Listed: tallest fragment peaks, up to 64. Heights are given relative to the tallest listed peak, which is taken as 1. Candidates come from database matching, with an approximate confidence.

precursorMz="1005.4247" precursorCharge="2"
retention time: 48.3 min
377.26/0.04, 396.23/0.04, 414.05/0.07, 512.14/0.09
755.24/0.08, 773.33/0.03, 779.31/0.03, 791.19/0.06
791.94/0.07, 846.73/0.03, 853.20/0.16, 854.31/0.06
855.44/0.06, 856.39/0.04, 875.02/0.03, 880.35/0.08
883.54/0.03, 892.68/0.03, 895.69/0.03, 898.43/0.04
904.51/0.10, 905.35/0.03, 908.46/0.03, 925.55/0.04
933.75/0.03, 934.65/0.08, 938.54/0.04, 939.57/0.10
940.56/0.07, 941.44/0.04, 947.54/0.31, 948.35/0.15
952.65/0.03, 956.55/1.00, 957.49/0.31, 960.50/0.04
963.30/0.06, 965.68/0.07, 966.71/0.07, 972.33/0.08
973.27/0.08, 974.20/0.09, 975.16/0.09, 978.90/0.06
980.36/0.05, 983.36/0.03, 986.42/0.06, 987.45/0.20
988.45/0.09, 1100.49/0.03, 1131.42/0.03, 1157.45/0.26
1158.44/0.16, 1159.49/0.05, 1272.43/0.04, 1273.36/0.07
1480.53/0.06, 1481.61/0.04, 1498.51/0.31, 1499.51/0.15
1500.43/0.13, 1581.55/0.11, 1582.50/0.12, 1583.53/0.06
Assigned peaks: 377.26 y3+ +TEK; 779.31 y6+ +C[Carbamidomethyl]EI; 880.35 y7+ +T; 1100.49 y9+ +GY; 1157.45 y10+ +G; 1272.43 y11+ +D; 1498.51 y13+ +PE; 904.51 y15++ +KT[Phospho]; 512.14 b4+; 853.20 b7+ +PED; 1480.53 y13-H2O+; 1581.55 y14-H3PO4+; 414.05 b4-H3PO4+; 755.24 b7-H3PO4+; 956.55 precursor-H3PO4++; 854.31 b7+ M+1; 1158.44 y10+ M+1; 1499.51 y13+ M+1; 1582.50 y14-H3PO4+ M+1
Shortlist:
#1 TTKT[Phospho]PEDGGYTC[Carbamidomethyl]EITEK | 98%
Elemental formula: C80H129N20O36PS
Explained intensity: 48%
Bonds covered: 8 of 16
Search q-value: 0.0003
Protein: Microtubule-associated protein 1B (Map1b, B2RQQ5)
Location: 1925-1941
Order taken from the database: K3-T4, P5-E6, G9-Y10, C12-I14, T15-K17

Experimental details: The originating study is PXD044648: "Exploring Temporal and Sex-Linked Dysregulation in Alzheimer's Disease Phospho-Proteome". The sample was prepared from Mus musculus. The sample: material: hippocampus; time: 9 months of age; extract: TiO2-enriched phosphopeptides. Proteins were subjected to digestion with trypsin. Spectra were acquired by CID fragmentation; the instrument was LTQ Orbitrap Elite. Low-resolution MS/MS; allow 0.5 m/z on fragment masses.